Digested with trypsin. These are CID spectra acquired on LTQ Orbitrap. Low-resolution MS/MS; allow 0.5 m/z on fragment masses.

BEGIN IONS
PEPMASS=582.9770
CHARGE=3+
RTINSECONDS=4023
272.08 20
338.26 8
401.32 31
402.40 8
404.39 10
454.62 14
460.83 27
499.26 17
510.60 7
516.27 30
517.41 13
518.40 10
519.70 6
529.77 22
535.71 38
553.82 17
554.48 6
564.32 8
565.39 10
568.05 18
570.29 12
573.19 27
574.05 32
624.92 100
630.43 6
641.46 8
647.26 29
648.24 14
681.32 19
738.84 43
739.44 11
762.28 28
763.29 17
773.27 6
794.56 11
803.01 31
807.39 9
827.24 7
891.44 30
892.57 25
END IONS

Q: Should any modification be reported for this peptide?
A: None to report.

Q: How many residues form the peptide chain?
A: Its length is 17 residues.

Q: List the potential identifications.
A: AAQDIAAADLPSTHPIR
Assignment confidence: high, 99%

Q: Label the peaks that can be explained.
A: 624.92 y12²⁺; 738.84 y14²⁺; 535.71 y15³⁺; 803.01 y15²⁺; 460.83 y8²⁺; 681.32 y13²⁺; 553.82 y10²⁺ or b12-H2O²⁺; 499.26 b5; 570.29 b6; 404.39 y7²⁺; 807.39 y7; 641.46 b7; 827.24 b9; 519.70 b11²⁺

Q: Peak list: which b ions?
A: b5, b6, b7, b9 and b11.

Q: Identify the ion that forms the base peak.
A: Peak at m/z 624.92, assigned y12²⁺: the last 12 residues (AAADLPSTHPIR), charge 2+.

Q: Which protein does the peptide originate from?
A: 14-3-3-like protein B (KIW84_051569, A0A9D5AG37, Pisum sativum), residues 176 to 192.

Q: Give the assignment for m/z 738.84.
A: m/z 738.84, ion y14²⁺, the last 14 residues (DIAAADLPSTHPIR), charge 2+.